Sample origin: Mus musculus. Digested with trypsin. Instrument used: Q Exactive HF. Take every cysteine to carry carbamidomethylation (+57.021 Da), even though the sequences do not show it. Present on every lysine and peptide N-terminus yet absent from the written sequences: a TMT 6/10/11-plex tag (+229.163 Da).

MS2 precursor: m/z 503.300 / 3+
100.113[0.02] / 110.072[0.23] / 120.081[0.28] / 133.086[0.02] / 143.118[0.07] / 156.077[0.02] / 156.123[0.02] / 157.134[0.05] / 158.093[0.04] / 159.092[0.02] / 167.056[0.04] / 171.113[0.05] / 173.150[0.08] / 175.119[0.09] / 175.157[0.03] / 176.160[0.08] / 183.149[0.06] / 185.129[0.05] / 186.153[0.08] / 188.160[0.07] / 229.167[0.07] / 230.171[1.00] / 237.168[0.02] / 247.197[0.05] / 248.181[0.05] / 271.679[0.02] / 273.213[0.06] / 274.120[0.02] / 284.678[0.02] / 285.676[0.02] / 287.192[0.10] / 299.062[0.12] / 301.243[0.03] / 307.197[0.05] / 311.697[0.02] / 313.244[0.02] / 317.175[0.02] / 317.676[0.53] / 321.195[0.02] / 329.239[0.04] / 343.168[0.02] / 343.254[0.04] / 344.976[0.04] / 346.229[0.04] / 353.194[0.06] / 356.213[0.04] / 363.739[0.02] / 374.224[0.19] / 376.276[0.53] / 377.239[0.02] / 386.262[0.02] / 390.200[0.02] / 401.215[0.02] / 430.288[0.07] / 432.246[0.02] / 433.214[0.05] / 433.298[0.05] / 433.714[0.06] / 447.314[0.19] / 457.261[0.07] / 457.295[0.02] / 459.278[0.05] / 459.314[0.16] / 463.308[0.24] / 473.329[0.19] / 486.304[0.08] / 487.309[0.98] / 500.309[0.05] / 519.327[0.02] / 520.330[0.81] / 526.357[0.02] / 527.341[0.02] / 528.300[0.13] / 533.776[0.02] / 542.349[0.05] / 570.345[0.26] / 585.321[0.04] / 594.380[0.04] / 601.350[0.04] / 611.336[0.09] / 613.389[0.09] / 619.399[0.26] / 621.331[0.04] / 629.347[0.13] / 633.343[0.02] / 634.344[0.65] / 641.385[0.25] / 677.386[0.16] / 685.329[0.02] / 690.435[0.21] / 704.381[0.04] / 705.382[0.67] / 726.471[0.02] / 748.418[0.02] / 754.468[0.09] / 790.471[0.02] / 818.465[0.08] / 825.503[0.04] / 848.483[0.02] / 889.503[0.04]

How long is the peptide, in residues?
Residues: 11.

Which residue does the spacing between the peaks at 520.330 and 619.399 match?
The difference is 99.069, which corresponds to valine (V), residue mass 99.068.

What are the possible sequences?
* GSIM[Oxidation]ALAVGSK (confidence 90%)

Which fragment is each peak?
230.171 tag ion; 487.309 b3; 520.330 y3; 705.382 b5; 634.344 b4; 376.276 y1; 570.345 b4-64; 619.399 y4; 641.385 b5-64; 463.308 y2; 690.435 y5; 374.224 b2; 677.386 a5; 459.314 a3; 287.192 b1; 754.468 b6-64; 818.465 b6; 143.118 int(AV-28); 157.134 int(AL-28); 185.129 int(AL); 171.113 int(AV); 356.213 b2-18; 889.503 b7; 825.503 b7-64; 346.229 a2; 790.471 a6

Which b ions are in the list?
b1, b2, b3, b4, b5, b6 and b7.

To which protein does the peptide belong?
Collagen alpha-3(VI) chain (Col6a3, E9PWQ3), residues 574 to 584.